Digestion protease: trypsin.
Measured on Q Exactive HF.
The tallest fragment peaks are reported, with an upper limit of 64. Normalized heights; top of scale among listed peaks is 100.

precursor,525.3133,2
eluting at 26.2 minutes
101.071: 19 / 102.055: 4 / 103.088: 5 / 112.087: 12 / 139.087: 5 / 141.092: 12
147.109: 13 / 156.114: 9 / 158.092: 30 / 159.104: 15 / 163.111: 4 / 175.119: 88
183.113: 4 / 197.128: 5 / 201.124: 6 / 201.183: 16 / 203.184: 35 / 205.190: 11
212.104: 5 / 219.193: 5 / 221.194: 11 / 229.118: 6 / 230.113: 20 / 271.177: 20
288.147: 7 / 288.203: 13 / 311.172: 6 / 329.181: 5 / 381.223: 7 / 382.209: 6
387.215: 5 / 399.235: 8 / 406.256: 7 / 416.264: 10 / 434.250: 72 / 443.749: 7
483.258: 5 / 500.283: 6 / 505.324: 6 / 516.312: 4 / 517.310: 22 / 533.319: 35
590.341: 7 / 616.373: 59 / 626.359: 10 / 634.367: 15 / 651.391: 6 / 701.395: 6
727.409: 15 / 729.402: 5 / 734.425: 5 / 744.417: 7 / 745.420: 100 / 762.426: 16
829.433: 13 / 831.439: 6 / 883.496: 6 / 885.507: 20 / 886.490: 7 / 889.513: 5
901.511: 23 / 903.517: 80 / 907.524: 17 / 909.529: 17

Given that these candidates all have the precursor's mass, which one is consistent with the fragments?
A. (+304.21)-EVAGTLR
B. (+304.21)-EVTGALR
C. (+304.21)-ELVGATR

Answer: B

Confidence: highly likely
Peak labels: 175.119 (y1), 434.250 (b1), 616.373 (y6), 533.319 (b2), 158.092 (y1-NH3), 517.310 (y5), 271.177 (y2-NH3), 230.113 (int TGA), 762.426 (b5), 634.367 (b3), 288.203 (y2), 112.087 (imm R-NH3), 416.264 (y4), 399.235 (y4-NH3), 406.256 (a1), 744.417 (b5-H2O), 505.324 (a2), 500.283 (y5-NH3), 201.124 (int VT), 212.104 (int TGA-H2O), 329.181 (int VTGA), 516.312 (prec-H2O 2+), 102.055 (imm E), 183.113 (int VT-H2O)